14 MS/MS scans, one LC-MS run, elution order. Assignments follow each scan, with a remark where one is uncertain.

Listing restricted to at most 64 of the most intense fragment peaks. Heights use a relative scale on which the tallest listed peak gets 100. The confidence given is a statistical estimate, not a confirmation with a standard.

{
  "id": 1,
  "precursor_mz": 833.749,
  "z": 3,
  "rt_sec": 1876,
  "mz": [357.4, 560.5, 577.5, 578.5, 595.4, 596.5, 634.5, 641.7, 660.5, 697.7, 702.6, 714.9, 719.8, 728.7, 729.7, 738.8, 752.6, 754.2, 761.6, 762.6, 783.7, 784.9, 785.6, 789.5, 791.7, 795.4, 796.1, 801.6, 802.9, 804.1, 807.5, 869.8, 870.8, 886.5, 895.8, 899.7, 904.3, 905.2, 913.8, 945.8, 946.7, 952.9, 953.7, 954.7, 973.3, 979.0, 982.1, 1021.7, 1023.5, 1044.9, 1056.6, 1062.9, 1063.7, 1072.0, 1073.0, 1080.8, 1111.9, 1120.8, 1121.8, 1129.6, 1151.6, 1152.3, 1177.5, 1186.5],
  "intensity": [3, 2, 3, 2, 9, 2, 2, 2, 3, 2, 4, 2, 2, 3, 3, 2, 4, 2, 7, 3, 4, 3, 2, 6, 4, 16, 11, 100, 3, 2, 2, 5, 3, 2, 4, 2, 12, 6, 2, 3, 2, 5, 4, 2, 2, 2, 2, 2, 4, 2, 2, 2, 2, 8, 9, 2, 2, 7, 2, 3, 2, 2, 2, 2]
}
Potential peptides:
1. KIDTHPS[Phospho]PSHSSTVKDSLIELK [more likely than not]
2. KIDTHPSPS[Phospho]HSSTVKDSLIELK [less likely]
3. KIDTHPSPSHS[Phospho]STVKDSLIELK [less likely]
The fragments leave the site open.
Matched peaks (top candidate): 357.4 is b3 | 595.4 is b5 | 596.5 is b5 isotope | 660.5 is y12++ | 702.6 is y6 | 904.3 is y16++ or y17-H3PO4++ | 952.9 is y17++ | 1129.6 is y20++

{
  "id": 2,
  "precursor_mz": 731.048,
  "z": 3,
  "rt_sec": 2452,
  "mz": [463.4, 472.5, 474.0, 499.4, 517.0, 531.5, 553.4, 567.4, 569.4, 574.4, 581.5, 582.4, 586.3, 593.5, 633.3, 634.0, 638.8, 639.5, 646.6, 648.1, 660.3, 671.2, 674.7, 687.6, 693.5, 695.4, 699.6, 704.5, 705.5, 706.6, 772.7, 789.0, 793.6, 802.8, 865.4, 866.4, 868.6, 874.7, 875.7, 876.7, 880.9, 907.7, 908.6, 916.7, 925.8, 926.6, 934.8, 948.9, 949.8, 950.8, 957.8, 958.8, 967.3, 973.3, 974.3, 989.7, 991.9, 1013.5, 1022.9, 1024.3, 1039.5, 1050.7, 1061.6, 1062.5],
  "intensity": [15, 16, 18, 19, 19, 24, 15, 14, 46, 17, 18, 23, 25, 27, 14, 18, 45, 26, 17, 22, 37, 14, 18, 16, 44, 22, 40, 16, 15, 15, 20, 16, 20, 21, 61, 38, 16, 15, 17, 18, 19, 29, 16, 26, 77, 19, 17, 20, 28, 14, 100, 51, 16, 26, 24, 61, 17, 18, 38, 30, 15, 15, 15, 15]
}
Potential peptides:
1. LYGQWKNETYNSHPLLVK picked at isotope +1 [more likely than not]
2. LYGQWKN[Deamidated]ETYNSHPLLVK [less likely]
3. LYGQWKNETYN[Deamidated]SHPLLVK [less likely]
Deamidation and a 13C precursor both add about 1 Da.
Matched peaks (top candidate): 472.5 is y4 or y12+++ | 569.4 is y5 | 586.3 is y10++ | 638.8 is y16+++ | 699.6 is b11++ | 706.6 is y6 | 793.6 is y7 | 865.4 is y14++ | 907.7 is y8 or b15-H2O++ | 916.7 is b15++ | 957.8 is y16++ | 973.3 is b16++ | 1022.9 is b17++

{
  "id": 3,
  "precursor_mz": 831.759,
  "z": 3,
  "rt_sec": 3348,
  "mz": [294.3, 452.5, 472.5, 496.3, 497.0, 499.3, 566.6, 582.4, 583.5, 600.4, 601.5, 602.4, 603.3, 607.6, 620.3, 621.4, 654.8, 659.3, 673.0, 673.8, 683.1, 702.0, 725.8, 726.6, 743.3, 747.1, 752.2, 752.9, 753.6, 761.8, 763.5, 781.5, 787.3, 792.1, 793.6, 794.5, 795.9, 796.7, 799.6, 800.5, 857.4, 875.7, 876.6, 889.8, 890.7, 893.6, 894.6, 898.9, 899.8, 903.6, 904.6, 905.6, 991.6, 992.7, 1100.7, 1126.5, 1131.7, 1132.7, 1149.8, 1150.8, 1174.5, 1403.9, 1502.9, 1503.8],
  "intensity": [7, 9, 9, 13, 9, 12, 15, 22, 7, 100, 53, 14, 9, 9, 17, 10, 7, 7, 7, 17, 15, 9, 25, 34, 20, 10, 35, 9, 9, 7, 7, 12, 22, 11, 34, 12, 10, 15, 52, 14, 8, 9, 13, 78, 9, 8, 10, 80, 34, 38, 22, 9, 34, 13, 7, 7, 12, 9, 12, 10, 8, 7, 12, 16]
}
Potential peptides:
1. RPPTPAPWPSSGLGTPLT[Phospho]PPKMK [highly likely]
PTMs: phosphorylation on T18
Cleavages seen: 7 of 22
Matched peaks: 452.5 is b8++ or b4 | 496.3 is y8++ | 582.4 is y5-H2O | 583.5 is y5-H2O isotope | 600.4 is y5 | 607.6 is b12-H2O++ | 620.3 is b6 | 654.8 is y13-H3PO4++ | 673.0 is b13++ | 752.2 is b15++ | 763.5 is y6-H2O | 781.5 is y6 | 795.9 is y15++ | 799.6 is prec-H3PO4+++ | 857.4 is b17++ | 893.6 is y8-H3PO4 | 894.6 is y7 | 898.9 is b18-H3PO4++ | 903.6 is b8 | 904.6 is b8 isotope | 991.6 is y8 | 992.7 is y8 isotope | 1131.7 is y10-H2O | 1132.7 is y10-H2O isotope | 1149.8 is y10 | 1150.8 is y10 isotope | 1502.9 is b15

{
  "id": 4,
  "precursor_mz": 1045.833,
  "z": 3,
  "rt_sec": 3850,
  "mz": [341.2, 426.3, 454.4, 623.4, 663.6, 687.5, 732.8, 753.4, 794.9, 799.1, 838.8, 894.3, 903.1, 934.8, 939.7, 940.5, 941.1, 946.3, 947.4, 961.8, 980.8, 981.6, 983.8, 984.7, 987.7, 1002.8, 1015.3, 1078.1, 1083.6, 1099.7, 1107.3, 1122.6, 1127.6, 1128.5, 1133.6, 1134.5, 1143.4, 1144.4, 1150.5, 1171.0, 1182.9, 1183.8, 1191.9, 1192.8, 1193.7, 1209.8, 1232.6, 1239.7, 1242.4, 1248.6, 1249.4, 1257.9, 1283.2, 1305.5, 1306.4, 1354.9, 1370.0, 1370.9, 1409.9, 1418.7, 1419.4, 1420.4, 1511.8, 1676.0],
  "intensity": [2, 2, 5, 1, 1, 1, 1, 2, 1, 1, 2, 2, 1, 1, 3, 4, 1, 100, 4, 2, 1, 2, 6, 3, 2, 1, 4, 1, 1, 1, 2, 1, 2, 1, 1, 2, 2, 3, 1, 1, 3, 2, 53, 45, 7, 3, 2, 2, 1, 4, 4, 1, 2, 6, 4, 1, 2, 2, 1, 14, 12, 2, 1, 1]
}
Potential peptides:
1. DAIPENLPPLTADFAEDKDVCKN[+0.9840]YQEAK [more likely than not]
2. DAIPENLPPLTADFAEDKDVCKNYQ[+0.9840]EAK [less likely]
3. DAIPENLPPLTADFAEDKDVCKNYQEAK picked at isotope +1 [less likely]
Deamidation and a 13C precursor both add about 1 Da.
Matched peaks (top candidate): 946.3 is y25+++ | 1191.9 is y21++ or b22++ | 1248.6 is y22++ | 1305.5 is y23++ | 1418.7 is y25++

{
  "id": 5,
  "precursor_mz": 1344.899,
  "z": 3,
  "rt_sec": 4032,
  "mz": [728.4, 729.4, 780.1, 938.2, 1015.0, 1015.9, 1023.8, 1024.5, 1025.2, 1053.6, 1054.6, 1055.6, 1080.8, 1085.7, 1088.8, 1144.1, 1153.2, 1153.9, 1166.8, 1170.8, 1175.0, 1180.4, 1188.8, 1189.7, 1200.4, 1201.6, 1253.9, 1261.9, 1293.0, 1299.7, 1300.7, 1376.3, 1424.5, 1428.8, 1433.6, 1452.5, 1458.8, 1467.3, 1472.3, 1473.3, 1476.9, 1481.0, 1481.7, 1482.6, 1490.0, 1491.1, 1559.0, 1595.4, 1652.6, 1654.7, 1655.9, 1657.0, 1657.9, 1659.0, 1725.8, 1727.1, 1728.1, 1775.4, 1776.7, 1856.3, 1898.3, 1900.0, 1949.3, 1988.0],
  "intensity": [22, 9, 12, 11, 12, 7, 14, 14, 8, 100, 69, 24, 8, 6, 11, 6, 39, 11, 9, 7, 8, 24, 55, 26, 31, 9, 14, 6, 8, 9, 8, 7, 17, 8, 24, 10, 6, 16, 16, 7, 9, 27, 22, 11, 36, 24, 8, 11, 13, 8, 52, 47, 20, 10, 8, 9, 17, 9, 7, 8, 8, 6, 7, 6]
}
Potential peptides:
1. HTEDREEGMDVEEGEMGDEEAPTTCSIPIDYNLYR picked at isotope +2 [highly likely]
Matched peaks: 728.4 is y5 | 729.4 is y5 isotope | 780.1 is y13++ | 938.2 is b16++ | 1015.0 is b18-H2O++ | 1023.8 is b18++ | 1053.6 is y8 | 1054.6 is y8 isotope | 1085.7 is b9 | 1088.8 is b19++ | 1144.1 is b20-H2O++ | 1153.2 is b20++ | 1166.8 is y9 | 1188.8 is b21++ | 1200.4 is b10 | 1201.6 is b10 isotope | 1253.9 is y10 | 1299.7 is b11 | 1300.7 is b11 isotope | 1428.8 is b12 | 1490.0 is b27++ | 1652.6 is b30++ | 1655.9 is y14 | 1657.0 is y14 isotope | 1725.8 is b15-H2O | 1727.1 is y15

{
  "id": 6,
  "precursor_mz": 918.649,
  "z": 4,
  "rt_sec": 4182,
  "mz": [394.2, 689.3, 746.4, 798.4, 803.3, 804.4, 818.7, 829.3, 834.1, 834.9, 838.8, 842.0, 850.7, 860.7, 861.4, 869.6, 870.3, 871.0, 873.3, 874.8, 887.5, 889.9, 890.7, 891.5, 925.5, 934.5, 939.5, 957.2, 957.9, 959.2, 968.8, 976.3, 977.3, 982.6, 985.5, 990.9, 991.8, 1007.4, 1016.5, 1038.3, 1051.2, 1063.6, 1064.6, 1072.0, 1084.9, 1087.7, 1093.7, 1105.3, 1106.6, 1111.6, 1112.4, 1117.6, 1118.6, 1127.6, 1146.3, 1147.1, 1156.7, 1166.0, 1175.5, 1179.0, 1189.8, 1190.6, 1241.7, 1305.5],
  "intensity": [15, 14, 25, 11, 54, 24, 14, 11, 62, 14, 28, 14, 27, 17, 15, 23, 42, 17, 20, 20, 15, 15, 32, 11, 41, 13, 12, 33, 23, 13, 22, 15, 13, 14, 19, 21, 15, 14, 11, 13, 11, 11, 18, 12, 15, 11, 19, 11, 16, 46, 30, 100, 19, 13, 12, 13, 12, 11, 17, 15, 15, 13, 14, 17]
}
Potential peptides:
1. SAYPGQITSNMFCAGYLEGGKDSCQGDSGGPVVCSGK picked at isotope +1 [highly likely]
Matched peaks: 394.2 is y4 | 689.3 is y7 | 746.4 is y8 | 803.3 is y9 | 804.4 is y9 isotope | 869.6 is y19++ | 887.5 is b9-H2O | 890.7 is y10 | 891.5 is y10 isotope | 990.9 is y21++ | 1072.0 is y22++ | 1117.6 is y34+++ | 1146.3 is b22++ | 1189.8 is b23++ | 1305.5 is b25++

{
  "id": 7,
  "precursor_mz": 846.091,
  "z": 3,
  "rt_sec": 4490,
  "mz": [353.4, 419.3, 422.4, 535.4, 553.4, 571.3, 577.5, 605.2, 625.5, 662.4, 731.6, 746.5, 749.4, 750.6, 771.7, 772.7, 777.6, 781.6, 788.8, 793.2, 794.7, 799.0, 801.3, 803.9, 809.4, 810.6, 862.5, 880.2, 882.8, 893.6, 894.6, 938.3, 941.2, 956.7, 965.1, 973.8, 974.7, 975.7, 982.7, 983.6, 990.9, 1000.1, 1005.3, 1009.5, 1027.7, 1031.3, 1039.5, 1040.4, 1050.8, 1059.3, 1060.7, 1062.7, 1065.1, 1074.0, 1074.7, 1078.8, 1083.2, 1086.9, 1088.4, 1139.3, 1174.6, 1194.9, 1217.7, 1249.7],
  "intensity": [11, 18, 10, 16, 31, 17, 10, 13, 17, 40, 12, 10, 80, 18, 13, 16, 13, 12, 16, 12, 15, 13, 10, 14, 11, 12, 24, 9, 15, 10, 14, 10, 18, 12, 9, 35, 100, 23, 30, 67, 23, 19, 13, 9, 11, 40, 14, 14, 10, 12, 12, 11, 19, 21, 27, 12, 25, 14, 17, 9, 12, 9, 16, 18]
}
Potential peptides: unidentified

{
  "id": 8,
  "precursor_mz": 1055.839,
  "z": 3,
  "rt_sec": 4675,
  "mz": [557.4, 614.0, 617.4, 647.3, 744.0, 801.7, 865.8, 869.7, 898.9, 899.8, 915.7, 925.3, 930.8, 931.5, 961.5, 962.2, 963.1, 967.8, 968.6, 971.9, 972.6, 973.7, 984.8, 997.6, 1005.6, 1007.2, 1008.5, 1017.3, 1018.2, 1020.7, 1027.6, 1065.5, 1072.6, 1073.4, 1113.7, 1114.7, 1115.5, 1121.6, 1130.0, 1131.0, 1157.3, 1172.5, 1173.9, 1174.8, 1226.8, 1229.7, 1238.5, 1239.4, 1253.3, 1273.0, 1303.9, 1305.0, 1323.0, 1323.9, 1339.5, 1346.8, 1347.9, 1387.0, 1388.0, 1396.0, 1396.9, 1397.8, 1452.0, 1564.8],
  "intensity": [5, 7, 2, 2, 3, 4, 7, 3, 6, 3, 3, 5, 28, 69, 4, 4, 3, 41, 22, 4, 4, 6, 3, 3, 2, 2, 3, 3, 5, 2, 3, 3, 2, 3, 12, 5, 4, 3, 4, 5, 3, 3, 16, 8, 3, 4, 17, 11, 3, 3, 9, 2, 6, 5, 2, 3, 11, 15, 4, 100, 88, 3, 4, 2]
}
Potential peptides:
1. DMQPSMESDMALVKDMELPTEKEVALVK picked at isotope +1 [about even]
2. DMQ[Deamidated]PSMESDMALVKDMELPTEKEVALVK [less likely]
Deamidation and a 13C precursor both add about 1 Da.
Matched peaks (top candidate): 930.8 is y25+++ or b25-NH3+++ | 1072.6 is y19++ | 1113.7 is y10 | 1114.7 is y10 isotope | 1173.9 is y21++ | 1226.8 is y11 | 1238.5 is y22++ | 1303.9 is y23++ | 1387.0 is y25-H2O++ or y25-NH3++ | 1396.0 is y25++

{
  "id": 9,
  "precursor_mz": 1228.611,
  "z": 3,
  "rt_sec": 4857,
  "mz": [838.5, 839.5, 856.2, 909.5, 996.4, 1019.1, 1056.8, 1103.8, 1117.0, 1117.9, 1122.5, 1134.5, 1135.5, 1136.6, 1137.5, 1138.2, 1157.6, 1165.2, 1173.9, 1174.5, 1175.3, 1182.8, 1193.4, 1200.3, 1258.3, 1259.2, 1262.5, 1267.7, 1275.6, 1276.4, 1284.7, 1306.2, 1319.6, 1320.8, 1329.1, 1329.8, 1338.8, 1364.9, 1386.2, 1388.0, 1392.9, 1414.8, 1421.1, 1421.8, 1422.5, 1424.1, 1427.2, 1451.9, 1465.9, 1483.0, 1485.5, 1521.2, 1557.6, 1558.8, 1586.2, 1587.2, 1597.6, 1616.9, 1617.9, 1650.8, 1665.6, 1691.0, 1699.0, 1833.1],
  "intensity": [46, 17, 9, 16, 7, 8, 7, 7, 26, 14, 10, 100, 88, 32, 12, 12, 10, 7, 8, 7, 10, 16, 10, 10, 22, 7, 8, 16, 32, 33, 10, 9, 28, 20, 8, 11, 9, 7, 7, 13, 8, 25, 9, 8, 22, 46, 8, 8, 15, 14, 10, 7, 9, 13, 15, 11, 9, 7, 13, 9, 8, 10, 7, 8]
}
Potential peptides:
1. ALDTLIQSGPALSHLVSQTTAQMGQPQAPMGSYQR picked at isotope +1 [more likely than not]
2. ALDTLIQSGPALSHLVSQTTAQMGQ[Deamidated]PQAPMGSYQR [less likely]
3. ALDTLIQSGPALSHLVSQTTAQ[Deamidated]MGQPQAPMGSYQR [less likely]
Matched peaks (top candidate): 838.5 is y7 | 839.5 is y7 isotope | 909.5 is y8 | 1117.0 is b22++ | 1134.5 is y10 | 1135.5 is y10 isotope | 1173.9 is b23-H2O++ | 1182.8 is b23++ | 1262.5 is y11 | 1267.7 is b13 | 1275.6 is b25++ | 1319.6 is y12 | 1320.8 is y12 isotope | 1388.0 is b27++ | 1392.9 is y26++ | 1421.1 is y27++ | 1616.9 is b16 | 1691.0 is b33++

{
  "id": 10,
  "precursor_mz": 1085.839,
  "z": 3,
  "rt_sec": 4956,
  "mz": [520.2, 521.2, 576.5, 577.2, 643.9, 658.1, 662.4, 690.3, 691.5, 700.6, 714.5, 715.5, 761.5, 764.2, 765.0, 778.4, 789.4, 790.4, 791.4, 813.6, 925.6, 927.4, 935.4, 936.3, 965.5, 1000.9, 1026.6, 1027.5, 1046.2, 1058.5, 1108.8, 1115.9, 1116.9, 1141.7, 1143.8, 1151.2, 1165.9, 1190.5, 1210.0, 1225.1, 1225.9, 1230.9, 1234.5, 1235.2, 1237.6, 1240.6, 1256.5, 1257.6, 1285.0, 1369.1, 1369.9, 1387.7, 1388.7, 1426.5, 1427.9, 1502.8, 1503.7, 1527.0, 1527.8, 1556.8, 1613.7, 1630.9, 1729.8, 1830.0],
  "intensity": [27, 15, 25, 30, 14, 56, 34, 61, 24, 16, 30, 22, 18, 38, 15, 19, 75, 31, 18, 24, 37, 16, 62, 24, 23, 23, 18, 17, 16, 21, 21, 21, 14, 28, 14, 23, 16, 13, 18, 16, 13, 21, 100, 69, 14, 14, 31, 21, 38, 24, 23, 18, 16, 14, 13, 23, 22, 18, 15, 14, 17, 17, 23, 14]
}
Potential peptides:
1. HN[Ammonia-loss]GIDGLVPHQYIVVQDMDDTFSDTLSQK [more likely than not]
Matched peaks: 520.2 is b5 | 576.5 is y5 | 577.2 is b6 | 658.1 is b12++ | 662.4 is a7 | 690.3 is b7 | 714.5 is b13++ | 761.5 is y7-NH3 or a8 | 764.2 is b14++ | 778.4 is y7 | 789.4 is b8 | 790.4 is b8 isotope | 813.6 is b15++ | 925.6 is y8 | 935.4 is b17++ | 1000.9 is b18++ | 1026.6 is y9 | 1115.9 is b20++ | 1141.7 is y10 | 1165.9 is b21++ | 1234.5 is y21++ | 1256.5 is y11 | 1257.6 is y11 isotope | 1369.1 is y24++ | 1387.7 is y12 | 1388.7 is y12 isotope | 1426.5 is y25++ | 1427.9 is b13 | 1502.8 is y13 | 1503.7 is y13 isotope | 1527.0 is b14 | 1527.8 is b14 isotope | 1630.9 is y14 | 1729.8 is y15

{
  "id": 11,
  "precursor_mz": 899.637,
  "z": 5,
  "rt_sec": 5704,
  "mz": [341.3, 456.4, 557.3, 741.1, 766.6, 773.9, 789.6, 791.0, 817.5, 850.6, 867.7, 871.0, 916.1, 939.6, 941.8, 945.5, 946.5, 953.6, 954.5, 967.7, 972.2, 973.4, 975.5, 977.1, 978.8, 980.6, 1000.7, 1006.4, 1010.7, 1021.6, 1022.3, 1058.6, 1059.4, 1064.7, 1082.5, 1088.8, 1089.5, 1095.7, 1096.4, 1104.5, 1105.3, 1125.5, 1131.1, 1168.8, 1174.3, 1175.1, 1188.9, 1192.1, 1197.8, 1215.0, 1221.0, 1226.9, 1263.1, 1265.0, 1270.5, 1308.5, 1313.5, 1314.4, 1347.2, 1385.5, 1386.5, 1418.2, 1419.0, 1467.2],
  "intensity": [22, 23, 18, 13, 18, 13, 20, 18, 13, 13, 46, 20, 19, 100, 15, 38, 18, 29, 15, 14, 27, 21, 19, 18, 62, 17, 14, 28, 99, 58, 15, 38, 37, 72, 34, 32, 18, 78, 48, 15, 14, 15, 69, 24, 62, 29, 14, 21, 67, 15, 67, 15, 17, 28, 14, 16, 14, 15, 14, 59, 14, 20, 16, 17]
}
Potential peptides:
1. QFHVLLSTIHELQQTLENDEKLSEVEEAQEASMETDPKP picked at isotope +1 [more likely than not]
Matched peaks: 341.3 is y3 | 456.4 is y4 | 557.3 is y5 | 773.9 is b13++ | 817.5 is y7 | 975.5 is y9 | 1021.6 is b9-H2O or b26+++ | 1104.5 is y10 | 1188.9 is b20++ | 1467.2 is b25++

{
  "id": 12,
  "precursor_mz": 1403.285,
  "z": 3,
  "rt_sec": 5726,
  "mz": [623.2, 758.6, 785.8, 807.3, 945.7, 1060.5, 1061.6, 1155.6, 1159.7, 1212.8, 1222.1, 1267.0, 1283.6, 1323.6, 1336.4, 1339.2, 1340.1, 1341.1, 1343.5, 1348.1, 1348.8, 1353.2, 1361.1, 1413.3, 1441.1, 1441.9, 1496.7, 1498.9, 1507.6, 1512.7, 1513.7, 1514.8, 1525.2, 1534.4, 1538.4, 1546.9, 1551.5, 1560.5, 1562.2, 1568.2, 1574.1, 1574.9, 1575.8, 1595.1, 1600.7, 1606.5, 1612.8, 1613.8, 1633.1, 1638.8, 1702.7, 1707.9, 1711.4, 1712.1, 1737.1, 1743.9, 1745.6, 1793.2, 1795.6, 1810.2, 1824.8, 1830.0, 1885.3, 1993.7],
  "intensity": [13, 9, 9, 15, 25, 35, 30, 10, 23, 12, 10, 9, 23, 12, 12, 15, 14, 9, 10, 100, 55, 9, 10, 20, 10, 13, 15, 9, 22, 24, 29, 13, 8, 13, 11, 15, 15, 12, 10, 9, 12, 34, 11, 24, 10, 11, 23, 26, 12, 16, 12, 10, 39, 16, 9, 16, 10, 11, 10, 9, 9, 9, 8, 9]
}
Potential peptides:
1. MAYQEYPNSQNWPEDTN[+0.9840]FCFQPEQVVDPIQTDPFK picked at isotope +1 [about even]
2. MAYQEYPNSQNWPEDTNFCFQPEQ[+0.9840]VVDPIQTDPFK picked at isotope +1 [less likely]
3. MAYQEYPNSQNWPEDTNFCFQ[+0.9840]PEQVVDPIQTDPFK picked at isotope +1 [less likely]
4. MAYQEYPNSQN[+0.9840]WPEDTNFCFQPEQVVDPIQTDPFK picked at isotope +1 [less likely]
Matched peaks (top candidate): 623.2 is b5 | 945.7 is y8 | 1060.5 is y9 | 1061.6 is y9 isotope | 1159.7 is y10 | 1348.1 is y23++ | 1441.1 is y24++ | 1512.7 is b12 | 1562.2 is y26++ | 1574.1 is b26++ | 1612.8 is y14 | 1613.8 is y14 isotope | 1711.4 is y29++ | 1737.1 is b29++ | 1793.2 is y30++

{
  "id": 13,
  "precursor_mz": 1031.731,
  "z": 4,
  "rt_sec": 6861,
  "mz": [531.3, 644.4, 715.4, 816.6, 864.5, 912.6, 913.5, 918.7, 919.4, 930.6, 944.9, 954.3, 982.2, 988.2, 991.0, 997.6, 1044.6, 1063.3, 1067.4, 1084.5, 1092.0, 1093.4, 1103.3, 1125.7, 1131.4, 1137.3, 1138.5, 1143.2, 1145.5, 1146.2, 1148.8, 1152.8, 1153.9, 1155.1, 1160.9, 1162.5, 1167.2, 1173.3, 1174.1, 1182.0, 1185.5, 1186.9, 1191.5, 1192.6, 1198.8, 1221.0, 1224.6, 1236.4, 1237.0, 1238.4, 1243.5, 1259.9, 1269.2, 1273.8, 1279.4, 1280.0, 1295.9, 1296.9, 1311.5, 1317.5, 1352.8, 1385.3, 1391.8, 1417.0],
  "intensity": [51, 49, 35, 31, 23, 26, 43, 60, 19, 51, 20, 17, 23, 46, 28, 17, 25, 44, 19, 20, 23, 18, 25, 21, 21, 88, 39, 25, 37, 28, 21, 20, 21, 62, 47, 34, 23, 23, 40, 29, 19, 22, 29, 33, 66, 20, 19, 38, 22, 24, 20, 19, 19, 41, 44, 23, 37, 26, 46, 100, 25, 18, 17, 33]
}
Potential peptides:
1. STSSGQYTGFNDHKPLDPETIAQDIEETMNTALNELR picked at isotope +1 [highly likely]
PTMs: none
Cleavages seen: 13 of 36
Matched peaks: 531.3 is y4 | 644.4 is y5 | 715.4 is y6 | 816.6 is y7 | 912.6 is y8-H2O | 918.7 is b17++ | 930.6 is y8 | 944.9 is b26+++ | 988.2 is b27+++ | 1044.6 is y9-NH3 | 1103.3 is b30+++ | 1160.9 is b32+++ | 1162.5 is y10 | 1174.1 is b22++ | 1236.4 is b34+++ | 1238.4 is b23++ | 1279.4 is b35+++ | 1295.9 is b24++ | 1417.0 is b26++

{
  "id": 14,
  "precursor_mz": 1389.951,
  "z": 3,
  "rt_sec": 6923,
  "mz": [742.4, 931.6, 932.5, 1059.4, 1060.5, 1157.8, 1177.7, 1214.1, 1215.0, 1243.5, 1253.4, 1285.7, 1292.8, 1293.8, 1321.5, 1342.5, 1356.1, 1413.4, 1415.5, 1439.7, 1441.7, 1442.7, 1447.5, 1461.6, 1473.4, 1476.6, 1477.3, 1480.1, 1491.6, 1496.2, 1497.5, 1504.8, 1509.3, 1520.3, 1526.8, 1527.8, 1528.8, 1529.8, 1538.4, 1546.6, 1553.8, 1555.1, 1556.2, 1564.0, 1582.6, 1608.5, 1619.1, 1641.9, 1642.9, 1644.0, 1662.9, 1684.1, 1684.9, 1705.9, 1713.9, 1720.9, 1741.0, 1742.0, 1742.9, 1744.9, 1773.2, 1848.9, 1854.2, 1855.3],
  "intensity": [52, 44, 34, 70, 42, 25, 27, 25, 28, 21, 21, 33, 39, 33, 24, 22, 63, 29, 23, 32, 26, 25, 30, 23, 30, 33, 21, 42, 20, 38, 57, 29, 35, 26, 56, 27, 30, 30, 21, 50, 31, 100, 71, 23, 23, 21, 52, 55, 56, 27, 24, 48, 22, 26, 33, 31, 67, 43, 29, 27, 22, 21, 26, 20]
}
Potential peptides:
1. SRDNGPDGMEPEGVIESNWNEIVDSFDDMNLSESLLR picked at isotope +1 [less likely]
2. SRDNGPDGMEPEGVIESN[Deamidated]WNEIVDSFDDMNLSESLLR [less likely]
3. SRDNGPDGMEPEGVIESNWN[Deamidated]EIVDSFDDMNLSESLLR [less likely]
4. SRDN[Deamidated]GPDGMEPEGVIESNWNEIVDSFDDMNLSESLLR [less likely]
Matched peaks (top candidate): 742.4 is b7 | 931.6 is y8 | 1059.4 is b10 | 1060.5 is b10 isotope | 1157.8 is b21++ | 1177.7 is y10 | 1214.1 is b22++ | 1285.7 is b12 | 1292.8 is y11 | 1293.8 is y11 isotope | 1321.5 is b24++ | 1342.5 is b13 | 1413.4 is y24++ | 1439.7 is y12 | 1441.7 is b14 or y25++ | 1526.8 is y13 | 1527.8 is y13 isotope | 1555.1 is y27++ | 1619.1 is b29++ or y28++ | 1641.9 is y14 | 1642.9 is y14 isotope | 1741.0 is y15 | 1742.0 is y15 isotope | 1854.2 is y16 | 1855.3 is y16 isotope

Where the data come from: The sample analysed here came from Homo sapiens. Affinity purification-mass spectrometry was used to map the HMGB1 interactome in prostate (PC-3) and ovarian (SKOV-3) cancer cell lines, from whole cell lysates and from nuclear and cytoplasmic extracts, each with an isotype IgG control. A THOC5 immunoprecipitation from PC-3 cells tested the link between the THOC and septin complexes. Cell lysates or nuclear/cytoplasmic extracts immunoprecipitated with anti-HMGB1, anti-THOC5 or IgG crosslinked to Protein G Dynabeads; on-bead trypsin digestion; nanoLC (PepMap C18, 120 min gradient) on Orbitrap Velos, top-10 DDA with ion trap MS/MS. Conditions of this sample: strain: PC-3; material: cancer cells; treatment: anti-THOC5 immunoprecipitation. For digestion, trypsin was used. Mass spectrometer: LTQ Orbitrap Velos. Fragmentation method: CID. Low-resolution MS/MS; allow 0.5 m/z on fragment masses.